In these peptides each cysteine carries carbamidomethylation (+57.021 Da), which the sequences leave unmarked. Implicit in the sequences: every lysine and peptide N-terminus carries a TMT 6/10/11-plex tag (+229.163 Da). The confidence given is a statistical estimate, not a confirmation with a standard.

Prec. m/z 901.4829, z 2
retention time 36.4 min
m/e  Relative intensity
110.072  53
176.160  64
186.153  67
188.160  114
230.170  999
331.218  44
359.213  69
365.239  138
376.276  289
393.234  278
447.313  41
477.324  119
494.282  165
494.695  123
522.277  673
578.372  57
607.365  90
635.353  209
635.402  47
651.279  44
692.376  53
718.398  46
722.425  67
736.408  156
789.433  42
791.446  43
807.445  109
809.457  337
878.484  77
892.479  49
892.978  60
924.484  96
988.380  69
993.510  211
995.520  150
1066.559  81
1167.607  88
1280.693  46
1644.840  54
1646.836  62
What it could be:
#1 YEITAAN(+0.98)SSGTTK [99%]
Modified residues: deamidation on N7
Elemental formula: C72[13C]8H130N16[15N]2O28
Explained intensity: 80%
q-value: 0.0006
Protein's organism: Mus musculus
Measured neutral mass: 1800.951 Da
Order not fixed by the main ion series: S9-G10
Assigned peaks: y_1 +K (376.276), y_2 +T (477.324), y_3 +T (578.372), y_5 +SG (722.425), y_6 +S (809.457), y_7 +N(+0.98) (924.484), y_8 +A (995.520), y_9 +A (1066.559), y_10 +T (1167.607), y_11 +I (1280.693), b_1 +Y (393.234), b_2 +E (522.277), b_4 +IT (736.408), b_5 +A (807.445), b_6 +A (878.484), b_7 +N(+0.98) (993.510), y_6-H2O (791.446), b_4-H2O (718.398), b_5-H2O (789.433), a_1 (365.239), a_2 (494.282), a_3 (607.365), p-H2O++ (892.479), p-NH3++ (892.978), intact tag (230.170)

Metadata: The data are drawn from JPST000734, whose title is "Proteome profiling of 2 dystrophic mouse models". This one is from Mus musculus. Sample conditions: strain: C57BL/6 background; material: tibialis anterior muscle; health: mixed: healthy and Duchenne muscular dystrophy models; time: 16 weeks of age; multiplexed genotypes: wild type, mdx, mdx52 (3 mice each); fraction: IEF fraction 32. The proteins were cleaved with trypsin. For these measurements the instrument was Q Exactive and fragmentation was done by HCD.